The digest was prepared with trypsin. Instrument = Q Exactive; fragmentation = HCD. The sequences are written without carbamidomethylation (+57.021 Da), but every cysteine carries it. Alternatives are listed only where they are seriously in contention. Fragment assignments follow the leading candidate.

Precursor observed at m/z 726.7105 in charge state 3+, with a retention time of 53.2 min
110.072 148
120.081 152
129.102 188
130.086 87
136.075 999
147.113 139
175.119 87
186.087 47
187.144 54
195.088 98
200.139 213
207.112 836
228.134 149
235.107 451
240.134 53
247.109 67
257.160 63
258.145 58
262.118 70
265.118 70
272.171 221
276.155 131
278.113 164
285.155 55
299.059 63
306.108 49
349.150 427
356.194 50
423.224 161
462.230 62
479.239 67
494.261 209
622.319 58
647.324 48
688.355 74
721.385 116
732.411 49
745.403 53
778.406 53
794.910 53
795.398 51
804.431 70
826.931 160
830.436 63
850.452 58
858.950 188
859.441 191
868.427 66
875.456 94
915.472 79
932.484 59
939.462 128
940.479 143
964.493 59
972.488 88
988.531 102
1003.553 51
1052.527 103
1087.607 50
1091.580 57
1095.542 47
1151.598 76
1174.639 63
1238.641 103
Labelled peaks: 147.113 [y1 +K]; 276.155 [y2 +E]; 423.224 [y3 +F]; 494.261 [y4 +A]; 622.319 [y5 +Q]; 721.385 [y6 +V]; 868.427 [y7 +M[Oxidation]]; 939.462 [y8 +A]; 1052.527 [y9 +L]; 1151.598 [y10 +V]; 1238.641 [y11 +S]; 688.355 [y12^2+ +H]; 794.910 [y15^2+ +GVG]; 830.436 [y16^2+ +A]; 858.950 [y17^2+ +G]; 915.472 [y18^2+ +L]; 972.488 [y19^2+ +N]; 235.107 [b2 +AY]; 349.150 [b3 +N]; 462.230 [b4 +L]; 647.324 [b7 +GAG]; 129.102 [y1-H2O]; 130.086 [y1-NH3]; 258.145 [y2-H2O]; 875.456 [y8-CH4SO]; 1087.607 [y10-CH4SO]; 1174.639 [y11-CH4SO]; 207.112 [a2]; 186.087 [internal GAG]; 195.088 [internal GH]; 200.139 [internal NL-CO]; 228.134 [internal NL]; 247.109 [internal M[Oxidation]V]; 278.113 [internal YN]; 285.155 [internal NLG]; 356.194 [internal NLGA]; 110.072 [imm(H)]; 120.081 [imm(F)]; 136.075 [imm(Y)]
Ranking:
- AYNLGAGVGHSVLAM[Oxidation]VQAFEK (0.90)
Mods: oxidation on M15; Calculated mass: 2177.0939 Da; Share of listed intensity explained: 76%; Cleavages seen: 18 of 20; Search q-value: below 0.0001; Stretches of unproven order: A1-Y2, V8-G9